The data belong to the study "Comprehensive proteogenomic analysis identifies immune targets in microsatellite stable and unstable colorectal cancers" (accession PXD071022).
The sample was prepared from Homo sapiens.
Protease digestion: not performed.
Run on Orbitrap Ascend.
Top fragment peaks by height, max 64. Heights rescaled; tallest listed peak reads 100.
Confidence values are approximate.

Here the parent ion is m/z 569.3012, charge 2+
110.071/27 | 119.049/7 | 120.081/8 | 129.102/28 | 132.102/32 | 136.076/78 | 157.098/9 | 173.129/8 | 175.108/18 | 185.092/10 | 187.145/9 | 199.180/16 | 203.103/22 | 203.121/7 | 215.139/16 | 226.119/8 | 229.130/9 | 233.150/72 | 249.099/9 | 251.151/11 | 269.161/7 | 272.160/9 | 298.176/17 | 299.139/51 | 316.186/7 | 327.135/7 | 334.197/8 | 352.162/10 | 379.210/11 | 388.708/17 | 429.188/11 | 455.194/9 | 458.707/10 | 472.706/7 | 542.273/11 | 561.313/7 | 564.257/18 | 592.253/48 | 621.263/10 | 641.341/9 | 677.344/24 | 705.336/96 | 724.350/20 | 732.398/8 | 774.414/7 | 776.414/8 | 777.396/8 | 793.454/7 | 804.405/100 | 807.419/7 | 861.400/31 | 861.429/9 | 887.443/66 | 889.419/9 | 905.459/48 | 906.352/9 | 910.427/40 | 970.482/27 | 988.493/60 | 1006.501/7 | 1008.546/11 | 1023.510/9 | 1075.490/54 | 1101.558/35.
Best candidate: YYQHIVTTL (confidence 0.99)
Mods: none; Chemical formula: C54H80N12O15; Theoretical neutral mass: 1136.5866 Da; Matched intensity: 64%; Bond coverage: 7 of 8; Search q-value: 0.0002; Order not shown by the fragments: none
What each peak is: 110.071 Imm-H | 132.102 y_1 | 136.076 Imm-Y | 175.108 int TT-28 | 185.092 int TT-18 | 203.103 int TT | 215.139 y_2-18 | 233.150 y_2 | 251.151 int HI | 299.139 a_2 | 316.186 y_3-18 | 327.135 b_2 | 334.197 y_3 | 379.210 int QHI | 429.188 int YQH | 455.194 b_3 | 542.273 int YQHI | 564.257 a_4 | 592.253 b_4 | 677.344 a_5 | 705.336 b_5 | 776.414 a_6 | 793.454 y_7-18 | 804.405 b_6 | 887.443 b_7-18 | 905.459 b_7 | 988.493 b_8-18 | 1006.501 b_8